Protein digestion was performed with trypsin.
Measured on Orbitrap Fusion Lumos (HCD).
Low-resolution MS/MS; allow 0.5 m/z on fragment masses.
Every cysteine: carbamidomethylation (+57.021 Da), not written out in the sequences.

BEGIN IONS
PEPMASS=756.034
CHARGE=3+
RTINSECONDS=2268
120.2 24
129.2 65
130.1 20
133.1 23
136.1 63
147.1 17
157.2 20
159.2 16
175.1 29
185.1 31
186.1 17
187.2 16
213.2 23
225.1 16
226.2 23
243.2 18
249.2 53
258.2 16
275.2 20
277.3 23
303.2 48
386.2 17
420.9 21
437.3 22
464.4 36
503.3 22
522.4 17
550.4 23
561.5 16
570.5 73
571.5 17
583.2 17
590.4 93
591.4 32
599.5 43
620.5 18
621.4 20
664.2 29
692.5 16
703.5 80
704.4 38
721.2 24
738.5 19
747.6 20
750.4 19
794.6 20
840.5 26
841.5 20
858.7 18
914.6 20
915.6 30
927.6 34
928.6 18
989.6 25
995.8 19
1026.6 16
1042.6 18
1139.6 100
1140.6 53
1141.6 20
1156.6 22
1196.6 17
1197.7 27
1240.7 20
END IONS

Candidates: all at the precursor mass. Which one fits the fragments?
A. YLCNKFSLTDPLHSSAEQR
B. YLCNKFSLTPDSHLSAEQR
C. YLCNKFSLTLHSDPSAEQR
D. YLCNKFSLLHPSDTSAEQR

YLCNKFSLTPDSHLSAEQR, option B. Totals of matched b and y ions: 19 for A, 22 for B, 16 for C and 16 for D.

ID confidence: 0.99
Fragment annotation: y1 = 175.1, y2 = 303.2, y4 = 503.3, y5 = 590.4, y6 = 703.5, y7 = 840.5, y7²⁺ = 420.9, y8 = 927.6, y8²⁺ = 464.4, y9 = 1042.6, y10 = 1139.6, y10²⁺ = 570.5, y11 = 1240.7, y13²⁺ = 721.2, y14²⁺ = 794.6, y15²⁺ = 858.7, y16²⁺ = 915.6, y17²⁺ = 995.8, y17³⁺ = 664.2, b2 = 277.3, b3 = 437.3, b8 = 1026.6, y1-H2O = 157.2, y10-H2O²⁺ = 561.5, a2 = 249.2, imm F = 120.2, imm Y = 136.1, y5 isotope = 591.4, y6 isotope = 704.4, y8 isotope = 928.6, y10 isotope = 1140.6